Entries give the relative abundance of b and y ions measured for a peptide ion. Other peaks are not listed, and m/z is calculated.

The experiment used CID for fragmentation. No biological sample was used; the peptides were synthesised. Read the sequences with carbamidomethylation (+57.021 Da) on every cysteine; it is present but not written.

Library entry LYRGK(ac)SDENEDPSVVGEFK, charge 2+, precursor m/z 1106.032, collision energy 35
1. 433.256; I=1 <b3>
2. 480.245; I=5 <y4>
3. 579.314; I=5 <y5>
4. 660.383; I=1 <b5>
5. 678.382; I=1 <y6>
6. 765.414; I=1 <y7>
7. 862.467; I=86 <y8>
8. 959.445; I=2 <b17++>
9. 967.958; I=1 <y17++>
10. 977.494; I=4 <y9>
11. 991.484; I=4 <b8>
12. 1220.579; I=2 <y11>
13. 1234.570; I=6 <b10>
14. 1349.597; I=100 <b11>
15. 1533.682; I=1 <b13>
16. 1551.681; I=1 <y14>
17. 1632.750; I=5 <b14>
18. 1731.818; I=6 <b15>
19. 1778.808; I=1 <y16>
20. 1917.882; I=4 <b17>

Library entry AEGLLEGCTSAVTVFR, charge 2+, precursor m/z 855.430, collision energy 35
1. 258.108; I=5 <b3>
2. 322.187; I=18 <y2>
3. 371.193; I=9 <b4>
4. 421.256; I=37 <y3>
5. 440.748; I=2 <y8++>
6. 484.277; I=14 <b5>
7. 522.303; I=59 <y4>
8. 549.274; I=1 <y10++>
9. 613.319; I=21 <b6>
10. 621.372; I=22 <y5>
11. 670.341; I=16 <b7>
12. 692.409; I=19 <y6>
13. 726.879; I=26 <y13++>
14. 755.390; I=16 <y14++>
15. 779.441; I=28 <y7>
16. 819.911; I=18 <y15++>
17. 830.371; I=14 <b8>
18. 880.489; I=32 <y8>
19. 931.419; I=9 <b9>
20. 1018.451; I=8 <b10>
21. 1040.519; I=25 <y9>
22. 1089.488; I=8 <b11>
23. 1097.541; I=100 <y10>
24. 1188.557; I=33 <b12>
25. 1226.583; I=44 <y11>
26. 1289.604; I=7 <b13>
27. 1339.667; I=20 <y12>
28. 1388.673; I=8 <b14>
29. 1452.752; I=1 <y13>
30. 1509.773; I=2 <y14>
31. 1535.741; I=4 <b15>

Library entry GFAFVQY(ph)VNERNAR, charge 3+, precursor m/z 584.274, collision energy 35
1. 205.097; I=13 <b2>
2. 258.654; I=1 <y4++>
3. 276.134; I=19 <b3>
4. 323.175; I=1 <y5++>
5. 380.196; I=3 <y6++>
6. 423.203; I=11 <b4>
7. 429.731; I=6 <y7++>
8. 516.300; I=48 <y4>
9. 522.271; I=27 <b5>
10. 551.245; I=27 <y8++>
11. 615.275; I=37 <y9++>
12. 650.330; I=3 <b6>
13. 664.809; I=100 <y10++>
14. 738.343; I=90 <y11++>
15. 773.862; I=90 <y12++>
16. 893.359; I=1 <b7>